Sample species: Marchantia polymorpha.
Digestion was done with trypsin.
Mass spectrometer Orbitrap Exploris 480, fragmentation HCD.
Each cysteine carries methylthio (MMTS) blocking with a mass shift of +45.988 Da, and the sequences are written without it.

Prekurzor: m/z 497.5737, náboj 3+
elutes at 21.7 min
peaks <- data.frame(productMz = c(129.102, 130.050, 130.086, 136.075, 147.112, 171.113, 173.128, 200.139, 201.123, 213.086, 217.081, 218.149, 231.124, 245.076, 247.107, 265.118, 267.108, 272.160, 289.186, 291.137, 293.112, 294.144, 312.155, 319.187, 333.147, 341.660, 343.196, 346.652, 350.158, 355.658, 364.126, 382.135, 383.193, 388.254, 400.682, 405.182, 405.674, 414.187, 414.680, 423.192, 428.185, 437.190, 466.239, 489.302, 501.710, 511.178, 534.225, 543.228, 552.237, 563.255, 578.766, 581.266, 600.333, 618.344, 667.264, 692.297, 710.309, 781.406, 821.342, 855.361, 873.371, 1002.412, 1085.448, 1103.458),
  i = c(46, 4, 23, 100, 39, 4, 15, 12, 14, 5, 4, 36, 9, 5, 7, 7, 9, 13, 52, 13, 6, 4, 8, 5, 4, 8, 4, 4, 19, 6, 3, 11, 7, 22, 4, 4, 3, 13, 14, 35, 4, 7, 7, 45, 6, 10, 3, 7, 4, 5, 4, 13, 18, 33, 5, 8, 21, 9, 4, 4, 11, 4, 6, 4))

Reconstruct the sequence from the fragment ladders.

A precursor at m/z 497.5737 with charge 3+ means a neutral mass of 1489.699 Da.

Reading from the C-terminal end, the y series starts at water plus a proton (19.018):
y1 147.112: +128.094 = K
y2 218.149: +71.037 = A
y3 289.186: +71.037 = A
y4 388.254: +99.068 = V
y5 489.302: +101.048 = T
y6 618.344: +129.042 = E
y7 781.406: +163.062 = Y
Beyond the last y ion, up to the whole peptide (MH+): 709.30 = unidentified residues

For the b series, read from the N-terminus and start from a proton (1.007):
b2 200.139: +199.132 = possibly A + K (order not shown)
b4 466.239: +266.100 = possibly E + H (order not shown)
b5 581.266: +115.027 = D
b6 710.309: +129.043 = E
b7 873.371: +163.062 = Y
b8 1002.412: +129.041 = E
b9 1103.458: +101.046 = T

Partial sequence: [gap 199.132][gap 266.100]DEYETVAAK.

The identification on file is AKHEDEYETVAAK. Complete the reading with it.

Gap 199.132 -> AK (199.132)
Gap 266.100 -> HE (266.102)
The peptide's calculated mass is 1489.705 Da.

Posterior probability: 99%
Fragment ions:
* 136.075 = Imm-Y
* 289.186 = y3
* 129.102 = y1-H2O
* 489.302 = y5
* 147.112 = y1
* 218.149 = y2
* 618.344 = y6
* 130.086 = y1-NH3
* 388.254 = y4
* 710.309 = b6
* 600.333 = y6-H2O
* 201.123 = y2-NH3
* 272.160 = y3-NH3
* 291.137 = b5^2
* 581.266 = b5
* 200.139 = b2
* 382.135 = int(HED)
* 873.371 = b7
* 511.178 = int(HEDE)
* 267.108 = int(HE)
* 781.406 = y7
* 692.297 = b6-H2O
* 437.190 = b7^2
* 466.239 = b4
* 543.228 = b9-H2O^2
* 265.118 = int(EY-CO)
* 501.710 = b8^2
* 293.112 = int(EY)
* 1085.448 = b9-H2O
* 355.658 = b6^2
* 245.076 = int(ED)
* 563.255 = b5-H2O
* 319.187 = b3-H2O
* 346.652 = b6-H2O^2
* 428.185 = b7-H2O^2
* 855.361 = b7-H2O
* 171.113 = int(VA)
* 343.196 = int(TVAA)
* 1103.458 = b9
* 1002.412 = b8
* 217.081 = int(ED-CO)
* 552.237 = b9^2
* 364.126 = int(HED-H2O)